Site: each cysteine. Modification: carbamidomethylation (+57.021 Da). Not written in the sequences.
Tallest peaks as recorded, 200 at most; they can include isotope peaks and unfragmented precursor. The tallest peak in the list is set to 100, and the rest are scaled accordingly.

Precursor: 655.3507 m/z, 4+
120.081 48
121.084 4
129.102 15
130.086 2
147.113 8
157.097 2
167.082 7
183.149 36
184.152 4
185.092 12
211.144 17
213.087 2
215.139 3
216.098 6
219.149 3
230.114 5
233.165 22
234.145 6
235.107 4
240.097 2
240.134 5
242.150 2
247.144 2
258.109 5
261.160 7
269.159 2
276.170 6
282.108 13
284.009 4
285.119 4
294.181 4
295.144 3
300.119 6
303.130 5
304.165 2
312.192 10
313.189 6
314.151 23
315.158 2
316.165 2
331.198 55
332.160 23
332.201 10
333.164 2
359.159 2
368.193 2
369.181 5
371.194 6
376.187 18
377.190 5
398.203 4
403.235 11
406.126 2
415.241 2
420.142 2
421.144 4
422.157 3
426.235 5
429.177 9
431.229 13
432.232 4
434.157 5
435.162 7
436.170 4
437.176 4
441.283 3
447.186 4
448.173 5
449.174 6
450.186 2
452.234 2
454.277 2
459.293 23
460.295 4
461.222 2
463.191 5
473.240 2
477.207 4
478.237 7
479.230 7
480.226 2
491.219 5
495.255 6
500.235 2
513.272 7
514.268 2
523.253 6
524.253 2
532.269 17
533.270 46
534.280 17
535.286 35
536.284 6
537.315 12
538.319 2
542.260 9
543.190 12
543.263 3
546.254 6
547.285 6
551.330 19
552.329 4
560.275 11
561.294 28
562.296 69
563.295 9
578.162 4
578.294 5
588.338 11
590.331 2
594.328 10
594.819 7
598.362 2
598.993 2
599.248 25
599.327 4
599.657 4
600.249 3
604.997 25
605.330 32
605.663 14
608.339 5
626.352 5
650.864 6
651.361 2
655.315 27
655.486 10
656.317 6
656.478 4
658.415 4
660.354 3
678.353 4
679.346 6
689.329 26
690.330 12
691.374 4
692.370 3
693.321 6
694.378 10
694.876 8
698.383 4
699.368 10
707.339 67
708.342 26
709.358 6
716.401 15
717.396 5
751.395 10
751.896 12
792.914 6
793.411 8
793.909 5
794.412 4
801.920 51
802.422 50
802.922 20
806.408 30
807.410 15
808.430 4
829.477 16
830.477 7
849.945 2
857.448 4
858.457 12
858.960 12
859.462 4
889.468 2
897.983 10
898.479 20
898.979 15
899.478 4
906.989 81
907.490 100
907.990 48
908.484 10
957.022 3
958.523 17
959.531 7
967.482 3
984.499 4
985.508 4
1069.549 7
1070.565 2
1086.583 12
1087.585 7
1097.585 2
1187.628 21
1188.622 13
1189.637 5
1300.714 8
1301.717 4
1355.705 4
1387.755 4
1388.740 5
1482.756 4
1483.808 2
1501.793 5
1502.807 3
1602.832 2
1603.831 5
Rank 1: FLDPSFVPITNSLTQELQEKPSK [very high, 99%]
Monoisotopic mass: 2617.3639 Da | Matched intensity: 70% | Cleavages seen: 21 of 22 | Protein match: Alpha-N-acetylneuraminate alpha-2,8-sialyltransferase ST8SIA3 (ST8SIA3, O43173) | Location: 67-89 | Species: Homo sapiens | Precursor neutral mass: 2617.374 Da
Peak annotations: [(147.113, "y1"), (234.145, "y2"), (331.198, "y3"), (459.293, "y4"), (588.338, "y5"), (716.401, "y6"), (829.477, "y7"), (415.241, "y7^2+"), (958.523, "y8"), (1086.583, "y9"), (1187.628, "y10"), (1300.714, "y11"), (650.864, "y11^2+"), (1387.755, "y12"), (694.378, "y12^2+"), (1501.793, "y13"), (751.395, "y13^2+"), (1602.832, "y14"), (801.920, "y14^2+"), (858.457, "y15^2+"), (906.989, "y16^2+"), (604.997, "y16^3+"), (261.160, "b2"), (376.187, "b3"), (473.240, "b4"), (560.275, "b5"), (707.339, "b6"), (806.408, "b7"), (129.102, "y1-H2O"), (130.086, "y1-NH3"), (313.189, "y3-H2O"), (157.097, "y3-H2O^2+"), (441.283, "y4-H2O"), (698.383, "y6-H2O"), (699.368, "y6-NH3"), (1069.549, "y9-NH3"), (535.286, "y9-NH3^2+"), (792.914, "y14-H2O^2+"), (793.411, "y14-NH3^2+"), (849.945, "y15-NH3^2+"), (897.983, "y16-H2O^2+"), (898.479, "y16-NH3^2+"), (542.260, "b5-H2O"), (689.329, "b6-H2O"), (233.165, "a2"), (679.346, "a6"), (167.082, "PS-H2O internal"), (183.149, "PI-CO internal"), (185.092, "PS internal"), (211.144, "PI internal"), (213.087, "DP internal"), (215.139, "IT internal"), (216.098, "TN internal"), (219.149, "FV-CO internal"), (230.114, "TQ internal"), (235.107, "SF internal"), (240.097, "QE-H2O internal"), (242.150, "LQ internal"), (247.144, "FV internal"), (258.109, "QE internal"), (282.108, "DPS-H2O internal"), (285.119, "TNS-H2O internal"), (294.181, "PIT-H2O internal"), (300.119, "DPS internal"), (303.130, "TNS internal"), (312.192, "PIT internal"), (314.151, "PSF-H2O internal"), (332.160, "PSF internal"), (359.159, "TQE internal"), (371.194, "QEL internal"), (426.235, "PITN internal"), (431.229, "PSFV internal"), (447.186, "DPSF internal"), (500.235, "ELQE internal"), (626.352, "PITNSL internal"), (120.081, "Imm-F"), (121.084, "Imm-F M+1"), (184.152, "PI-CO internal M+1"), (332.201, "y3 M+1"), (333.164, "PSF internal M+1"), (377.190, "b3 M+1"), (432.232, "PSFV internal M+1"), (460.295, "y4 M+1"), (543.263, "b5-H2O M+1"), (605.330, "y16^3+ M+1"), (605.663, "y16^3+ M+2"), (651.361, "y11^2+ M+1"), (690.330, "b6-H2O M+1"), (694.876, "y12^2+ M+1"), (708.342, "b6 M+1"), (751.896, "y13^2+ M+1"), (793.909, "y14-NH3^2+ M+1"), (794.412, "y14-NH3^2+ M+2"), (802.422, "y14^2+ M+1"), (802.922, "y14^2+ M+2"), (807.410, "b7 M+1"), (830.477, "y7 M+1"), (858.960, "y15^2+ M+1"), (859.462, "y15^2+ M+2"), (898.979, "y16-NH3^2+ M+1"), (899.478, "y16-NH3^2+ M+2"), (907.490, "y16^2+ M+1"), (907.990, "y16^2+ M+2"), (908.484, "y16^2+ M+3"), (959.531, "y8 M+1"), (1087.585, "y9 M+1"), (1188.622, "y10 M+1"), (1301.717, "y11 M+1"), (1502.807, "y13 M+1")]

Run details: The sample material stems from Homo sapiens. Digestion of the proteins employed trypsin. MS/MS fragmentation: HCD.